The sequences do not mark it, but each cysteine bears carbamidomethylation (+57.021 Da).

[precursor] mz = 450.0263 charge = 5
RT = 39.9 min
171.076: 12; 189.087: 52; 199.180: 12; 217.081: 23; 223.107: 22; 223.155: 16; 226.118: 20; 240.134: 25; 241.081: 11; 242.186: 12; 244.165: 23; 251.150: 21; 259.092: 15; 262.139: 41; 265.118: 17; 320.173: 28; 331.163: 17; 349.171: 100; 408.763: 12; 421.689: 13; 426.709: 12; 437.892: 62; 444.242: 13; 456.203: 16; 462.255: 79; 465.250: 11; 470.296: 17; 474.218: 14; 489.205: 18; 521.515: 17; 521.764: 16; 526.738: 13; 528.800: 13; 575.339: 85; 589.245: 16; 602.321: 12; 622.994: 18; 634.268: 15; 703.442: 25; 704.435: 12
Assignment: YSEKEDKYEEEIKLLSDK (very likely)
Modifications: none
Elemental formula: C99H156N22O37
Intensity explained: 55%
Protein match: Tropomyosin alpha-4 chain (TPM4, P67936)
Position in protein: 178-195
Protein's organism: Homo sapiens
Measured neutral mass: 2245.095 Da
Order not shown by the fragments: Y1-E3, K4-Y8, I12-K13, D17-K18
Fragment annotation: 262.139 is y(2) | 349.171 is y(3) | 462.255 is y(4) | 575.339 is y(5) | 408.763 is y(7)^2 | 602.321 is y(10)^2 | 622.994 is y(15)^3 | 331.163 is y(3)-H2O | 444.242 is y(4)-H2O | 528.800 is y(9)-H2O^2 | 223.107 is a(2) | 189.087 is int. SE-CO | 217.081 is int. SE | 241.081 is int. EE-H2O | 242.186 is int. IK | 259.092 is int. EE | 474.218 is int. SEKE

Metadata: In terms of species, the sample is from Homo sapiens. The protease used was trypsin. Fragmentation was done with HCD.